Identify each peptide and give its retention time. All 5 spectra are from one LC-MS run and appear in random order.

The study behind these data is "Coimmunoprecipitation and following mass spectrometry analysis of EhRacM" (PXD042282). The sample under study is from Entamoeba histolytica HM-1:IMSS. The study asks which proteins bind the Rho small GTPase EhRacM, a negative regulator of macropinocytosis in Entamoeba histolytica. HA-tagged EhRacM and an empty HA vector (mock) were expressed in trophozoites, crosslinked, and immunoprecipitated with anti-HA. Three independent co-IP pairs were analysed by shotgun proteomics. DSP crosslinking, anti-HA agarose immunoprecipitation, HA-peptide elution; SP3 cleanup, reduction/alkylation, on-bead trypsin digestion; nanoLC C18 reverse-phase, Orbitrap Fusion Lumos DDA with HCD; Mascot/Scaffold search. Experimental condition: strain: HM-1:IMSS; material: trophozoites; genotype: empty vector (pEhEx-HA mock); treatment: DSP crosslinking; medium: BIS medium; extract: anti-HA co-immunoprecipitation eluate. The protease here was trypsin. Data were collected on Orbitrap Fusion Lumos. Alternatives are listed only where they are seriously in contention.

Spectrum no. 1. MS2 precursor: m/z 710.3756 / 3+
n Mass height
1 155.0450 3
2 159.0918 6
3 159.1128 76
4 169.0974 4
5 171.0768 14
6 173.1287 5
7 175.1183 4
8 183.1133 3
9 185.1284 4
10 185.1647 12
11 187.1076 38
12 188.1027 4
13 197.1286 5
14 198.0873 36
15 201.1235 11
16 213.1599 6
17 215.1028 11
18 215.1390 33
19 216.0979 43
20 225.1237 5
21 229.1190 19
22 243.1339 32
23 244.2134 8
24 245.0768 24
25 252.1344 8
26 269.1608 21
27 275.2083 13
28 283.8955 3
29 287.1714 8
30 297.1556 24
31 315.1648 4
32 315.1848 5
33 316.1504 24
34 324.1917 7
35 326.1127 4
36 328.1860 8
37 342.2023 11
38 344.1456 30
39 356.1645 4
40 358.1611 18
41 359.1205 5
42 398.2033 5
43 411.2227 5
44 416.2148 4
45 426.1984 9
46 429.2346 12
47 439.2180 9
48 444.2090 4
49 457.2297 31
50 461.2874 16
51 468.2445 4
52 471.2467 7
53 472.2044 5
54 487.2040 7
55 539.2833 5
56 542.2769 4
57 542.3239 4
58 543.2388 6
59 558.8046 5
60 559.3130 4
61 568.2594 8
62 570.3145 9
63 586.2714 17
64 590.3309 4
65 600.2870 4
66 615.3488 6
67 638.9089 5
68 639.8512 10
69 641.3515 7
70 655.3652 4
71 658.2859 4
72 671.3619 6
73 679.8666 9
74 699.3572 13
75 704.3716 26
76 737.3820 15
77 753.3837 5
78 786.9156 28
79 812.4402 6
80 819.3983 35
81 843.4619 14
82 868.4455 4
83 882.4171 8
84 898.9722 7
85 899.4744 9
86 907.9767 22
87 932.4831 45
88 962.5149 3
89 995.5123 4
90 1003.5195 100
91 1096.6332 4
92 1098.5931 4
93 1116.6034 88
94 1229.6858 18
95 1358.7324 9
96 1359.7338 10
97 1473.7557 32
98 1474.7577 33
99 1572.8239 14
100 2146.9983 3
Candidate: GASVEIVDEILALDNEWKK
Reliability: confident, 99%
Not ruled out: none found
Peaks accounted for: y8 = 1003.52 | y9 = 1116.60 | int SV-28 = 159.11 | y7 = 932.48 | b3 = 216.10 | int SV = 187.11 | b3-18 = 198.09 | y6 = 819.40 | y12+i = 1474.76 | int EI-28 = 215.14 | int EI = 243.13 | y12 = 1473.76 | int EIVD = 457.23 | int VDE = 344.15 | y13^2 = 786.92 | y5 = 704.37 | int DE = 245.08 | b4-18 = 297.16 | int SVE = 316.15 | y15^2 = 907.98 | int VE = 229.12 | y10 = 1229.69 | int DEI = 358.16 | y3 = 461.29 | y12^2 = 737.38 | y13 = 1572.82 | y14^2 = 843.46 | y2 = 275.21 | int SVEI = 429.23 | int IV-28 = 185.16 | int VD = 215.10 | int VEI = 342.20 | int VE-28 = 201.12 | y11+i = 1359.73 | b5-18 = 426.20 | y11 = 1358.73 | y11^2 = 679.87 | y15-17^2 = 899.47 | int IVD = 328.19 | a4 = 287.17 | b9-18 = 882.42 | y15-18^2 = 898.97 | int DEIL = 471.25 | int VEI-18 = 324.19 | int IV = 213.16 | y11-17^2 = 671.36 | y10^2 = 615.35 | imm(W) = 159.09 | b6-18 = 539.28 | int LDNE = 472.20 | y9^2 = 558.80 | int DNE = 359.12 | b8-18 = 753.38 | int EI-18 = 225.12 | b4 = 315.16 | b10-18 = 995.51 | y4 = 590.33 | int LA = 185.13 | b5 = 444.21 | int SV-18 = 169.10 | a3 = 188.10 | a5 = 416.21 | y9-18 = 1098.59
RT (min): 86.9

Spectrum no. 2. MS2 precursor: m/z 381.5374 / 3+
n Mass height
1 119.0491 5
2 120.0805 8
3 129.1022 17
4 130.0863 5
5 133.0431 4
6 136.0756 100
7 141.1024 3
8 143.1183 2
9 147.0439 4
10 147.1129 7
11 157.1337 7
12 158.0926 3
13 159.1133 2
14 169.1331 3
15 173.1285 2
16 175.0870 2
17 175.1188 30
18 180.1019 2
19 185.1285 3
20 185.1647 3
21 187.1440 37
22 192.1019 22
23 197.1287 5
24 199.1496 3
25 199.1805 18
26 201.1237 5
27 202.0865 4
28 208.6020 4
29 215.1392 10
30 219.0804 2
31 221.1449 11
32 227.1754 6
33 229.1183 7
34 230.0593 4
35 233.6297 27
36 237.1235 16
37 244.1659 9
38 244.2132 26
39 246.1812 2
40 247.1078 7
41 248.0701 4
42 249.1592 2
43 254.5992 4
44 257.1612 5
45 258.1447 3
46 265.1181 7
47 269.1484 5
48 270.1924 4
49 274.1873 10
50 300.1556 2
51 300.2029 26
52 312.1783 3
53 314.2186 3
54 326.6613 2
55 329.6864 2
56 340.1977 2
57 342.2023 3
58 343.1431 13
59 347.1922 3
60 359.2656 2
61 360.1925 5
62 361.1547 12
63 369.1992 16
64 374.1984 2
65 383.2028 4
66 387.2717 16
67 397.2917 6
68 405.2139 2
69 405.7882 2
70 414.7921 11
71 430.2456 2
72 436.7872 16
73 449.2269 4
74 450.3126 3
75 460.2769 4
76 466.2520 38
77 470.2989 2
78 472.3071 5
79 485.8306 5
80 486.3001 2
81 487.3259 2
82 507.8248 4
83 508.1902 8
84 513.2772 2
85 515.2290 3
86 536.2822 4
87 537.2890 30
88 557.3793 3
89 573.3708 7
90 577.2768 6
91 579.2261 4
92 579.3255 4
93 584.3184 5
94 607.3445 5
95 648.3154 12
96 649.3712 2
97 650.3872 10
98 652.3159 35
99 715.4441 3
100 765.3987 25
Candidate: YTILDAPGHR
Reliability: confident, 99%
Not ruled out: none found
Peaks accounted for: imm(Y) = 136.08 | y4 = 466.25 | int TI-28 = 187.14 | y6 = 652.32 | y1 = 175.12 | y5 = 537.29 | y4^2 = 233.63 | y7 = 765.40 | int IL-28 = 199.18 | y3 = 369.20 | a2 = 237.12 | int TI = 215.14 | b2 = 265.12 | int LD = 229.12 | b2-18 = 247.11 | int IL = 227.18 | y5^2 = 269.15 | int TI-18 = 197.13 | int LD-28 = 201.12 | b3-18 = 360.19 | y4-17 = 449.23 | y7^2 = 383.20 | int ILD = 342.20 | y2 = 312.18 | y1-17 = 158.09 | y6^2 = 326.66 | int LDA = 300.16 | y7-18^2 = 374.20
RT (min): 43.2

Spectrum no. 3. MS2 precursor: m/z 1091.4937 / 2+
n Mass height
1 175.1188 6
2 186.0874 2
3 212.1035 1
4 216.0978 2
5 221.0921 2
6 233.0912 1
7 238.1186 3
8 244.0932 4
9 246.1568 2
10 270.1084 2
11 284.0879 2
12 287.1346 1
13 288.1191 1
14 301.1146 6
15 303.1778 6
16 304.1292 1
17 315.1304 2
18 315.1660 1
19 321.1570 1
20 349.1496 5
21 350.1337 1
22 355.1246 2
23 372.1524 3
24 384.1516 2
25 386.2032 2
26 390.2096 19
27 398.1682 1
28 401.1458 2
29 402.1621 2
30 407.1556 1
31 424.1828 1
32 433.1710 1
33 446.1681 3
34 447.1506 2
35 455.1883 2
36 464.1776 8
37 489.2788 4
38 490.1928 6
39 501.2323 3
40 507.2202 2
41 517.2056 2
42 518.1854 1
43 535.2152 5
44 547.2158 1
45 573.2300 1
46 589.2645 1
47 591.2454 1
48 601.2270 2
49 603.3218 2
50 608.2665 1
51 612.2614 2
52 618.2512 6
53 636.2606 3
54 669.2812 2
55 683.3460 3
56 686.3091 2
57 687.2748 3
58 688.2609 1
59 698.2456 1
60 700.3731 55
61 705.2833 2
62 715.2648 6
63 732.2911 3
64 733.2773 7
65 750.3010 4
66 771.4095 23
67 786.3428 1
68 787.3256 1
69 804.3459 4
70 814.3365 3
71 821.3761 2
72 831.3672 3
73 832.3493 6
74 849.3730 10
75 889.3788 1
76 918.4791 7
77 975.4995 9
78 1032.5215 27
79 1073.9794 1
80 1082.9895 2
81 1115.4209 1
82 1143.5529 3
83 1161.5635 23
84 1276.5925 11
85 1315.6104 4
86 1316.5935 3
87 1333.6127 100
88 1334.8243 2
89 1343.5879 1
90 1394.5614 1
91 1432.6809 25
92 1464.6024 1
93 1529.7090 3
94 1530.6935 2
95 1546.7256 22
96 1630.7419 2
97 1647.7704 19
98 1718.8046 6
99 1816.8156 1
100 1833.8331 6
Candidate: YGQDATNVGDEGGFAPNVSGAR
Reliability: confident, 99%
Not ruled out: none found
Peaks accounted for: y14 = 1333.61 | y7 = 700.37 | y11 = 1032.52 | y15 = 1432.68 | y8 = 771.41 | y12 = 1161.56 | y16 = 1546.73 | y17 = 1647.77 | y4 = 390.21 | y13 = 1276.59 | b8 = 849.37 | y10 = 975.50 | b4 = 464.18 | y9 = 918.48 | b7-17 = 733.28 | y1 = 175.12 | b8-17 = 832.35 | y3 = 303.18 | y18 = 1718.80 | b6-18 = 618.25 | y19 = 1833.83 | int GQD = 301.11 | b3 = 349.15 | b5 = 535.22 | b7 = 750.30 | y5 = 489.28 | int QD = 244.09 | y14-18 = 1315.61 | y7-17 = 683.35 | y14-17 = 1316.59 | b7-18 = 732.29 | b8-18 = 831.37 | int GQDA = 372.15 | b6 = 636.26 | y12-18 = 1143.55 | y16-17 = 1529.71 | b4-18 = 446.17 | int TN = 216.10 | y6 = 603.32 | b2 = 221.09 | int DAT-18 = 270.11 | int GQ = 186.09 | int ATNV = 386.20 | a5 = 507.22 | b5-18 = 517.21 | a8 = 821.38 | y17-17 = 1630.74 | int DATN = 402.16 | y2 = 246.16 | b4-17 = 447.15 | prec-17^2 = 1082.99 | int QDA = 315.13 | int DAT = 288.12 | a3 = 321.16 | int ATN = 287.13 | int TNV = 315.17 | b15-18 = 1464.60 | b5-17 = 518.19 | b14-17 = 1394.56 | y19-17 = 1816.82 | a6 = 608.27 | int PN = 212.10
RT (min): 53.0

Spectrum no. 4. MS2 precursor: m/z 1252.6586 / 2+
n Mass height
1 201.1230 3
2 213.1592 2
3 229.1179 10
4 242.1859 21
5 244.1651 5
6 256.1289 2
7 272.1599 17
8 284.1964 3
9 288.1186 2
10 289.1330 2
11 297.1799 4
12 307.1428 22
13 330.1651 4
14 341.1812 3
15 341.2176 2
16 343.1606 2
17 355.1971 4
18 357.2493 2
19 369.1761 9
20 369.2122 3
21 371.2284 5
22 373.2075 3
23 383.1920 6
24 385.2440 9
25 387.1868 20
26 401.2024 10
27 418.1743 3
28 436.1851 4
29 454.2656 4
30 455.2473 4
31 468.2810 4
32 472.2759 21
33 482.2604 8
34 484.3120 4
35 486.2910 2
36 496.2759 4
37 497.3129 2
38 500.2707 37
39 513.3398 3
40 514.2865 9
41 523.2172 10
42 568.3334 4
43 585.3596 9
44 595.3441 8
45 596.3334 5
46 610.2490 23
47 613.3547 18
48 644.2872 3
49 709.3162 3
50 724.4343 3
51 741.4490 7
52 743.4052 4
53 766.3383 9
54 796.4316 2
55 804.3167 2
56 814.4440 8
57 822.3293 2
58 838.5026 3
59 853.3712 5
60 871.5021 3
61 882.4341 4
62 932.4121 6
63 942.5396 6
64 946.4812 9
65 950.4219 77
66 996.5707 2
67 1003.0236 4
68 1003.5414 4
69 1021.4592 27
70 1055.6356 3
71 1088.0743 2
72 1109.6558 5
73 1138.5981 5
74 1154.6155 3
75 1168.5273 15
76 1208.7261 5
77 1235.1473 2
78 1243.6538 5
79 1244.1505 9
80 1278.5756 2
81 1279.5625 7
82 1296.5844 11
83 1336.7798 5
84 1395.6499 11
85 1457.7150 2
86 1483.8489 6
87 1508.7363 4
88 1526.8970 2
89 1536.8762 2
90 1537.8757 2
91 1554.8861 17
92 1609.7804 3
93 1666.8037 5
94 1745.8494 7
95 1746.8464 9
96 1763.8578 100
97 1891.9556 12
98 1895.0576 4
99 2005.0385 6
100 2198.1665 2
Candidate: VETGILKPGTIVQFAPSGVSSEC(+57.02)K
Reliability: confident, 99%
Not ruled out: none found
Peaks accounted for: y17 = 1763.86 | y9 = 950.42 | b5 = 500.27 | y10 = 1021.46 | y5 = 610.25 | y2 = 307.14 | a5 = 472.28 | int LK = 242.19 | b4 = 387.19 | b6 = 613.35 | int TGI = 272.16 | b15 = 1554.89 | y11 = 1168.53 | y18 = 1891.96 | y13 = 1395.65 | y12 = 1296.58 | int ETGI = 401.20 | y4 = 523.22 | b2 = 229.12 | y18^2 = 946.48 | b4-18 = 369.18 | a6 = 585.36 | int TGIL = 385.24 | prec-17^2 = 1244.15 | y17-17 = 1746.85 | y7 = 766.34 | b6-18 = 595.34 | b5-18 = 482.26 | y12-17 = 1279.56 | b7 = 741.45 | y17-18 = 1745.85 | b14 = 1483.85 | y9-18 = 932.41 | y19 = 2005.04 | y16 = 1666.80 | y22^2 = 1138.60 | b12 = 1208.73 | prec-18^2 = 1243.65 | int GTIV = 371.23 | b11 = 1109.66 | b13 = 1336.78 | y8 = 853.37 | b3 = 330.17 | y14 = 1508.74 | y17^2 = 882.43 | b19 = 1895.06 | int PGTIV = 468.28 | y3 = 436.19 | y19^2 = 1003.02 | int PGTI = 369.21 | b8 = 838.50 | y3-18 = 418.17 | y6 = 709.32 | a2 = 201.12 | int GIL = 284.20 | y15 = 1609.78 | int PSGV = 341.18 | b15-18+i = 1537.88 | y2-18 = 289.13 | b22 = 2198.17 | a15 = 1526.90 | b10 = 996.57 | int ETG = 288.12 | y21^2 = 1088.07 | int IVQ = 341.22 | int PGT = 256.13 | b15-18 = 1536.88 | y12-18 = 1278.58 | int IV = 213.16
RT (min): 67.5

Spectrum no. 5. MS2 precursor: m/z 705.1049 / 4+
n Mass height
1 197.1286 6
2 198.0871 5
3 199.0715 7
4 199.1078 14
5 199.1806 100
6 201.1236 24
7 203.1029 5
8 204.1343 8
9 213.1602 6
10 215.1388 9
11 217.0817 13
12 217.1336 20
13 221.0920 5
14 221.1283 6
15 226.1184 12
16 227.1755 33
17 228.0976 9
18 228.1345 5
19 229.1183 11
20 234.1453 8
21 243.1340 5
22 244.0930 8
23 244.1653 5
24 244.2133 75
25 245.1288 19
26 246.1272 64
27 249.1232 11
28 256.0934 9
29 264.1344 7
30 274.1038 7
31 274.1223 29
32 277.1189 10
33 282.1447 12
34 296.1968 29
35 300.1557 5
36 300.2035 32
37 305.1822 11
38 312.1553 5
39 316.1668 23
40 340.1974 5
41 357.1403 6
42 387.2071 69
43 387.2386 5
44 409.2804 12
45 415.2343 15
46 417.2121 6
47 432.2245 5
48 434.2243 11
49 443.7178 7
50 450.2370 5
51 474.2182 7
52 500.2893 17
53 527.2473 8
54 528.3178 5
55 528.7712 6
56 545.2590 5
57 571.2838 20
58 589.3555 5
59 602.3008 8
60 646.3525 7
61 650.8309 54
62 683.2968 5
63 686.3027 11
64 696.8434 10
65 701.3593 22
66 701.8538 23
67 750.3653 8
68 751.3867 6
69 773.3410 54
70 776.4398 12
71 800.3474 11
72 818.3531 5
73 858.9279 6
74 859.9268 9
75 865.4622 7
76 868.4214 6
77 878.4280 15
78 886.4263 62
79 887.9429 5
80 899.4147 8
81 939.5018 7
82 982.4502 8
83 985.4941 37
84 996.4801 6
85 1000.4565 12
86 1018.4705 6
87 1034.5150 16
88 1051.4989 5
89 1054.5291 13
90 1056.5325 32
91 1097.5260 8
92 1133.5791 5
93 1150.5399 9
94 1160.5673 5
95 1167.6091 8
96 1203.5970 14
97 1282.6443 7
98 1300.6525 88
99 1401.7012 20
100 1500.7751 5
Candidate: LIC(+57.02)IPTTSGTGSEVTPFAVISDHETGK
Reliability: confident, 99%
Not ruled out: none found
Peaks accounted for: a2 = 199.18 | y12 = 1300.65 | b3 = 387.21 | int IC(+57.02)-28 = 246.13 | y8 = 886.43 | y7 = 773.34 | y12^2 = 650.83 | y9 = 985.49 | b2 = 227.18 | y10 = 1056.53 | int IC(+57.02) = 274.12 | int VT = 201.12 | int PFA = 316.17 | y13^2 = 701.36 | y5 = 571.28 | int PF-28 = 217.13 | y13 = 1401.70 | int PF = 245.13 | b4 = 500.29 | y17-18^2 = 878.43 | int PFAV = 415.23 | int PT = 199.11 | y11 = 1203.60 | int SE = 217.08 | int PTT-18 = 282.14 | y4 = 434.22 | int EV = 229.12 | y3 = 305.18 | int GSE-18 = 256.09 | y2 = 204.13 | y11^2 = 602.30 | int GSE = 274.10 | int SE-18 = 199.07 | y8^2 = 443.72 | y12-18 = 1282.64 | y8-18 = 868.42 | y10^2 = 528.77 | int TPFA = 417.21 | y16^2 = 858.93 | int VI = 213.16 | y21-18^2 = 1051.50 | int PFAVI = 528.32 | int TT = 203.10 | int PTT = 300.16 | int PTTSGT = 545.26 | y14 = 1500.78
RT (min): 74.7